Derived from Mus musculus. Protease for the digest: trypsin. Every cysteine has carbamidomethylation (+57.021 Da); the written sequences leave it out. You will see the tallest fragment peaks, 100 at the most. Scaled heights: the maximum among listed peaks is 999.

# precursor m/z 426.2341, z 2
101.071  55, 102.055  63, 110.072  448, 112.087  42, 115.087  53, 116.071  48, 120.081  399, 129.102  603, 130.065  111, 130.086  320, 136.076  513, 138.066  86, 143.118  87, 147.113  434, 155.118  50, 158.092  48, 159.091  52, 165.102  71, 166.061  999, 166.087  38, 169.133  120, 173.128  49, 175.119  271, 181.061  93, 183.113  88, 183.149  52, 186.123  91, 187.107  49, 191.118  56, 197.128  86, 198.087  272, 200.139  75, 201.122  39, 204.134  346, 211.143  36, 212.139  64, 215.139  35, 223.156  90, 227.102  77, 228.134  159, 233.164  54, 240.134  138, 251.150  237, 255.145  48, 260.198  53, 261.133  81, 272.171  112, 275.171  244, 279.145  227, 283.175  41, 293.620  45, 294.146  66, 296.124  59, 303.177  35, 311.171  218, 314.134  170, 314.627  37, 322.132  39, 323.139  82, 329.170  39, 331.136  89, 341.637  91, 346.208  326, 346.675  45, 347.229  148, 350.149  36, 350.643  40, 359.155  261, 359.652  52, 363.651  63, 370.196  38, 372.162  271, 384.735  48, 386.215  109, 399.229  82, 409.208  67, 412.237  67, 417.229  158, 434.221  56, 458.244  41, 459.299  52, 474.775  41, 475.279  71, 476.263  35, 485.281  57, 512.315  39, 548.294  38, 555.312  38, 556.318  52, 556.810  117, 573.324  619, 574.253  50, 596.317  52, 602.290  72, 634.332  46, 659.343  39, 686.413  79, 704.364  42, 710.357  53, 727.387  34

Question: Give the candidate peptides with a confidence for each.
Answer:
1) [Formyl]-HLPESLK, 0.90

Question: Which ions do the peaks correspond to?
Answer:
- y1 +K, 147.113
- y2 +L, 260.198
- y3 +S, 347.229
- y5 +PE, 573.324
- y6 +L, 686.413
- b1 +[Formyl]-H, 166.061
- b2 +L, 279.145
- y1-18, 129.102
- y1-17, 130.086
- y5-18, 555.312
- b2-18, 261.133
- a1, 138.066
- a2, 251.150
- p-18^2+, 417.229
- int(PES-18), 296.124
- int(PES), 314.134
- imm. E, 102.055
- imm. H, 110.072

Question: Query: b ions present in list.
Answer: b1 and b2.

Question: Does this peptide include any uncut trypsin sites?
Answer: None present.